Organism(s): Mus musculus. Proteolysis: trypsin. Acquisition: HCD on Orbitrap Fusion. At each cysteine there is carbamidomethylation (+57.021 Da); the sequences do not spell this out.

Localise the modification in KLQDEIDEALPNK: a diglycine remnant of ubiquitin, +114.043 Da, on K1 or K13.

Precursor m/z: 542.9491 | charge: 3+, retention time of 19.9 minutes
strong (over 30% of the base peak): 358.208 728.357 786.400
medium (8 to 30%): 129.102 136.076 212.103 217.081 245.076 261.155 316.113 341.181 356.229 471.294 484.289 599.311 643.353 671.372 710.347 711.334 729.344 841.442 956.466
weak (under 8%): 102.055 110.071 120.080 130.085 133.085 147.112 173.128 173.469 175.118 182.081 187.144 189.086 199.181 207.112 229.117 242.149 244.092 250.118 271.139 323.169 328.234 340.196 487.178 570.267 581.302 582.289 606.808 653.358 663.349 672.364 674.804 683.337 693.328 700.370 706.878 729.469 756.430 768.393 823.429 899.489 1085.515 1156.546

Supporting ion data: y(3) at 358.208, b(5) at 728.357 and y(7) at 786.400. Fit: K1, not K13. Site: K1. Peptide: K[GG]LQDEIDEALPNK.

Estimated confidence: high, 99%
Identified fragments:
mz,ion
147.112,y(1)
261.155,y(2)
358.208,y(3)
471.294,y(4)
671.372,y(6)
786.400,y(7)
899.489,y(8)
356.229,b(2)
484.289,b(3)
599.311,b(4)
728.357,b(5)
841.442,b(6)
956.466,b(7)
1085.515,b(8)
1156.546,b(9)
129.102,y(1)-H2O
130.085,y(1)-NH3
340.196,y(3)-H2O
341.181,y(3)-NH3
653.358,y(6)-H2O
768.393,y(7)-H2O
581.302,b(4)-H2O
582.289,b(4)-NH3
710.347,b(5)-H2O
711.334,b(5)-NH3
823.429,b(6)-H2O
570.267,b(9)-NH3^2
328.234,a(2)
212.103,internal PN
217.081,internal DE-CO
229.117,internal ID
242.149,internal LQ
244.092,internal QD
245.076,internal DE
316.113,internal DEA
102.055,imm(E)